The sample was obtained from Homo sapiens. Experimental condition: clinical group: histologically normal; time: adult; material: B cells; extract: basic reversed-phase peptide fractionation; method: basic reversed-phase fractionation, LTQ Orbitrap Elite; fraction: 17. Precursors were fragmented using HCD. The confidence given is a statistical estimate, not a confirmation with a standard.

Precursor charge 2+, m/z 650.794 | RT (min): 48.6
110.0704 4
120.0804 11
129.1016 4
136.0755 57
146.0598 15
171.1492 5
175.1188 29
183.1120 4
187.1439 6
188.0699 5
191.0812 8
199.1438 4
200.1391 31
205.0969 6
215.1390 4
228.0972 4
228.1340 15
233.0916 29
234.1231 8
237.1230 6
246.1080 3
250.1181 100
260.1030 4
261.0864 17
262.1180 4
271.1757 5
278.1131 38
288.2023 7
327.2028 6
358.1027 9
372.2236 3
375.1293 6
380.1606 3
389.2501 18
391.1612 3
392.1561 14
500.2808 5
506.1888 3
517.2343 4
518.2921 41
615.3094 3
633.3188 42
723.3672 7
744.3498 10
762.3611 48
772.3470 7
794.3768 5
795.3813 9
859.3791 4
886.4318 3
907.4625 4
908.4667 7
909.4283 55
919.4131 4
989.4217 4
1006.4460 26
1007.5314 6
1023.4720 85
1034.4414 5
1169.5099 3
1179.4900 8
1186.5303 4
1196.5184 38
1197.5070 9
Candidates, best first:
- NYNFEDETIR (confident)
Modified residues: none | Chemical formula: C56H81N15O21 | Theoretical neutral mass: 1299.5731 Da | Share of listed intensity explained: 70% | Protein: 2'-5'-oligoadenylate synthase 2 (OAS2, P29728) | Location: 268-277
Fragment matches: 120.0804 immonium F, 136.0755 immonium Y, 175.1188 y1, 187.1439 internal TI-CO, 215.1390 internal TI, 234.1231 internal NF-CO, 250.1181 a2, 260.1030 b2-H2O, 261.0864 b2-NH3, 262.1180 internal NF, 271.1757 y2-NH3, 278.1131 b2, 288.2023 y2, 372.2236 y3-NH3, 375.1293 b3-NH3, 389.2501 y3, 391.1612 internal NFE, 392.1561 b3, 500.2808 y4-H2O, 506.1888 internal NFED, 518.2921 y4, 615.3094 y5-H2O, 633.3188 y5, 744.3498 y6-H2O, 762.3611 y6, 909.4283 y7, 1006.4460 y8-NH3, 1023.4720 y8, 1169.5099 y9-NH3, 1186.5303 y9